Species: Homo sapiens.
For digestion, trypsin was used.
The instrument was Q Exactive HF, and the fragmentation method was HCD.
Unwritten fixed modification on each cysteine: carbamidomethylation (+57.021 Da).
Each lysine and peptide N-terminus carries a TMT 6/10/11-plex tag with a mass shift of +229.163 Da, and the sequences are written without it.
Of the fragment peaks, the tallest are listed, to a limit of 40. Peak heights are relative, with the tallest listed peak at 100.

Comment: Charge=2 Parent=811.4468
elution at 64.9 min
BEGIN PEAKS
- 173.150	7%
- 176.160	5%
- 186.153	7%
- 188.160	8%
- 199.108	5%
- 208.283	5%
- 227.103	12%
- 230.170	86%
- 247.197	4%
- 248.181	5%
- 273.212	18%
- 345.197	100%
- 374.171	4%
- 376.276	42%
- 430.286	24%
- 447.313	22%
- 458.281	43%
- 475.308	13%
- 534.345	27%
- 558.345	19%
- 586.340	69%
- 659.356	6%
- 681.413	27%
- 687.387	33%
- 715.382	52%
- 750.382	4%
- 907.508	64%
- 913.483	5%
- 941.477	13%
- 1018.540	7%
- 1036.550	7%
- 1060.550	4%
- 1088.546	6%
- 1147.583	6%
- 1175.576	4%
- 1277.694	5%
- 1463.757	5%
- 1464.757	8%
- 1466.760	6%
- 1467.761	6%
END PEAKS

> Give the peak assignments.
376.276: y1+; 447.313: y2+; 534.345: y3+; 681.413: y4+; 907.508: y6+; 1036.550: y7+; 1277.694: y9+; 345.197: b1+; 458.281: b2+; 586.340: b3+; 715.382: b4+; 941.477: b6+; 1088.546: b7+; 1175.576: b8+; 1018.540: y7-H2O+; 1147.583: y8-NH3+; 430.286: a2+; 558.345: a3+; 687.387: a4+; 913.483: a6+; 1060.550: a7+; 199.108: internal-EP-CO; 227.103: internal-EP; 374.171: internal-PEF; 230.170: whole tag

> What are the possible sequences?
DLQEPEFSAK - firm

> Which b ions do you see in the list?
b1, b2, b3, b4, b6, b7 and b8.

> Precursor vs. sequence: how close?
The expected m/z is 811.4455, making the error +1.6 ppm.

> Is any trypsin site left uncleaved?
Missed sites: 0.

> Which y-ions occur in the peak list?
y1, y2, y3, y4, y6, y7 and y9.